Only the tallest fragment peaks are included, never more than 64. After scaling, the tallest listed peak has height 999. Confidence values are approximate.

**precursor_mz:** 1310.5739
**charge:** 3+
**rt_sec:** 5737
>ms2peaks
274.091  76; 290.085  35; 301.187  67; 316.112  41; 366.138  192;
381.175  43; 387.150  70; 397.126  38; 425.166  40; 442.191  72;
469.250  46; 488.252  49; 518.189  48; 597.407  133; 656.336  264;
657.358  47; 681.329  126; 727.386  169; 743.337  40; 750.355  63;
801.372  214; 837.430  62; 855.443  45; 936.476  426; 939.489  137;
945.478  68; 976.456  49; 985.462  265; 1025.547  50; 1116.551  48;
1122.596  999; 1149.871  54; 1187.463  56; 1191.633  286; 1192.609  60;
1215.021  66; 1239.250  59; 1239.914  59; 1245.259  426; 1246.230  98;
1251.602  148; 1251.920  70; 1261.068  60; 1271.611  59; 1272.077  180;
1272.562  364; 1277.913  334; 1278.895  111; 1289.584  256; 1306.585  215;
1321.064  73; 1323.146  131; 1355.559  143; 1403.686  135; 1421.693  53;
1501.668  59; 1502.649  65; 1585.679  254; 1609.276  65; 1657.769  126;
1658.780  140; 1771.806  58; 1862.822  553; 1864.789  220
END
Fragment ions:
- 1122.596: y11
- 1862.822: b17-H3PO4
- 936.476: y19-H3PO4++
- 1272.562: y12-NH3
- 1277.913: p-H3PO4+++
- 1191.633: y12-H3PO4
- 985.462: y19++
- 656.336: y6
- 1289.584: y12
- 1585.679: b14
- 1306.585: y24-H2O++
- 1272.077: b24-H3PO4++
- 727.386: y7
- 1355.559: b25-H3PO4++
- 1658.780: y15 isotope
- 1403.686: y14-H3PO4
- 1323.146: y25-H3PO4++
- 1657.769: y15
- 1321.064: b24++
- 387.150: b4
- 1215.021: b22++
- 1609.276: y30-H3PO4++
- 837.430: y17-H3PO4++
- 1501.668: y14
- 1771.806: y17
- 1187.463: b11
- 1025.547: y10
- 488.252: y4
- 976.456: y19-H2O++
- 518.189: b5
- 469.250: int. PTGGR
- 855.443: y8
- 316.112: int. AED
Call: AAEDMPEAEQDLERPPT(ph)PTGGRPDS(ph)PGLQAPAGQQR
Match confidence: 90%
Chemical formula: C156H251N49O64P2S; Theoretical neutral mass: 3928.7088 Da; Error: -2.3 ppm; Matched intensity: 67%; Bond coverage: 15 of 35; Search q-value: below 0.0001; Protein match: Amyloid beta A4 protein-binding family A member 1 (APBA1, H9FTT1); Protein's organism: Macaca mulatta; Measured neutral mass: 3928.700 Da; Order taken from the database: A1-D4, P6-D11, L12-R14, P15-T17, P18-T19, P23-D24, G27-L28, P31-A32, G33-R36

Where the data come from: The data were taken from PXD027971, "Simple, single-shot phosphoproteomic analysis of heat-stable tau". The study covers Macaca mulatta and Rattus norvegicus. Experimental condition: material: dorsolateral prefrontal cortex; time: 25.3 years of age; age group: aged; extract: heat-stable fraction, TiO2 phosphopeptide enrichment. Digest: trypsin. Data acquired on Q Exactive.